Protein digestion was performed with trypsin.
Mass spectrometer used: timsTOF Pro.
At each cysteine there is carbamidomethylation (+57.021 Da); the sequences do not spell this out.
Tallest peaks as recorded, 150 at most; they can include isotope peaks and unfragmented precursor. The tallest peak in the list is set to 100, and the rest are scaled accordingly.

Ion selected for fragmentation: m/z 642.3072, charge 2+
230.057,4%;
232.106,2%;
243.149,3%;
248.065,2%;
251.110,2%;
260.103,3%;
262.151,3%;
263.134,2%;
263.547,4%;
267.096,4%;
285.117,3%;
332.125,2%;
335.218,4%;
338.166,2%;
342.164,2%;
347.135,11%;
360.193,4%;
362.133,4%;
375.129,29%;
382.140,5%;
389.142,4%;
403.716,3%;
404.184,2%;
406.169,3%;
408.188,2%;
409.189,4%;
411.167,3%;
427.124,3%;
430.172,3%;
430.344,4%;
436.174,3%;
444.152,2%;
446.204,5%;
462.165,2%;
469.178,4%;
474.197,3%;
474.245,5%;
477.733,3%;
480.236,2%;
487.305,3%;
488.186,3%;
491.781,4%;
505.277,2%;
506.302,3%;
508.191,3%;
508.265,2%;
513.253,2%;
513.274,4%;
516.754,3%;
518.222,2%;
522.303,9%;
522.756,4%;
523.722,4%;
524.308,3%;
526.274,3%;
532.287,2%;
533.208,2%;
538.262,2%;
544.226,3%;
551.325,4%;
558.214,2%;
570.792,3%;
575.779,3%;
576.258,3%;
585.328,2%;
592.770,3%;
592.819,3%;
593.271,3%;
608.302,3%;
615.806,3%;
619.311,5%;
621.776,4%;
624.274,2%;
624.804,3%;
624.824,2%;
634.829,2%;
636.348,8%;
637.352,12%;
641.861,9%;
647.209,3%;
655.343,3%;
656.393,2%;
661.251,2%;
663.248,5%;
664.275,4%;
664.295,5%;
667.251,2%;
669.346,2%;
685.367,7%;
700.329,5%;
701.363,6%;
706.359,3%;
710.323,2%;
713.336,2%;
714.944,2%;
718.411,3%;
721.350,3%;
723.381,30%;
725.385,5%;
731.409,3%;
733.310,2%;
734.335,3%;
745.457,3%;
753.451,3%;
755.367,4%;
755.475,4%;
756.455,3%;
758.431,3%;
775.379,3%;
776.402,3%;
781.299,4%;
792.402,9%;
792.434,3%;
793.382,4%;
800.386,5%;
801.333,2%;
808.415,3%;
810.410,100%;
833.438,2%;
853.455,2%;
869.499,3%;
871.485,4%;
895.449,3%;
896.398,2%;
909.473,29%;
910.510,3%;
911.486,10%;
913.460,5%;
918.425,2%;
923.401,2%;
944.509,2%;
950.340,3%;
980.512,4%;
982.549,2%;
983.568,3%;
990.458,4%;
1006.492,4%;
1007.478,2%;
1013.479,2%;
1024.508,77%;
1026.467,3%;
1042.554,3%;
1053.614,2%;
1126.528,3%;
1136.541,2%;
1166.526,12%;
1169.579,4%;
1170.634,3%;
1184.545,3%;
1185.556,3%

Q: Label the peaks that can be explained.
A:
260.10,b2
262.15,y2
347.14,a3
375.13,b3
446.20,a4
462.17,int. CDVS
474.20,b4
505.28,y4-NH3
522.30,y4
592.77,y10++
593.27,y10++ iso1
619.31,y5-NH3
636.35,y5
706.36,y6-NH3
723.38,y6
792.40,y7-H2O
793.38,y7-NH3
810.41,y7
909.47,y8
1006.49,y9-H2O
1007.48,y9-NH3
1024.51,y9
1166.53,y10-H2O
1184.55,y10
1185.56,y10 iso1

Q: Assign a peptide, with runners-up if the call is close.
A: VCDVSSNFISR, 99%

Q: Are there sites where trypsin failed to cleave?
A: None were missed.